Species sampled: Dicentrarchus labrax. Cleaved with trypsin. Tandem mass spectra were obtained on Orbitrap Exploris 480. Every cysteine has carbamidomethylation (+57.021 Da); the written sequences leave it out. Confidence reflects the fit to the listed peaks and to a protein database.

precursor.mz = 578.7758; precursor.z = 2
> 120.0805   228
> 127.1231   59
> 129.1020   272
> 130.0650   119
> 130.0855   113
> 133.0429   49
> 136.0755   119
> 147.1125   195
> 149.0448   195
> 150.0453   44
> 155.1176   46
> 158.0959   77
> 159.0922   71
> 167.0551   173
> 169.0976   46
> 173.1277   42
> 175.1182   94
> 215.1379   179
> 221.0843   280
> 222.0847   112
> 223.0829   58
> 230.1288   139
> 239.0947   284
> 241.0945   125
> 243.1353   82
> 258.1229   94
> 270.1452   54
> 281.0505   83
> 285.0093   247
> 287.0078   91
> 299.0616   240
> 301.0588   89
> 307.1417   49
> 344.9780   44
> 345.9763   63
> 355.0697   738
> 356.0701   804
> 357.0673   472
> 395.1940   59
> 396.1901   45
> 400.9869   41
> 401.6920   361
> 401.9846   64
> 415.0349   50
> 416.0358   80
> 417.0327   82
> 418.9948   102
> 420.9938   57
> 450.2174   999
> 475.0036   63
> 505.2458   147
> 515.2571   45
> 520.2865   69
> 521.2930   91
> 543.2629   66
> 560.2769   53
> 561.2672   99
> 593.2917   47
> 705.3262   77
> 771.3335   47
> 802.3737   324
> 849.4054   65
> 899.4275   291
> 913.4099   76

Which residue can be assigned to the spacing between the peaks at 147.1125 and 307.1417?
The gap equals 160.0292 and corresponds to cysteine (C) with carbamidomethylation, which has a residue mass of 160.0306.

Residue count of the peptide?
Its length is 10 residues.

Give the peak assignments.
y1-H2O	129.1020
y1-NH3	130.0855
imm C(cam)	133.0429
y1	147.1125
imm W	159.0922
a2	230.1288
b2	258.1229
y2	307.1417
internal PPAE	395.1940
y7++	401.6920
y8++	450.2174
y4	505.2458
internal PPAEPT	593.2917
y6	705.3262
y7	802.3737
y8	899.4275

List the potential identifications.
WAPPAEPTCK (confidence 99%)

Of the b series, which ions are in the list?
b2.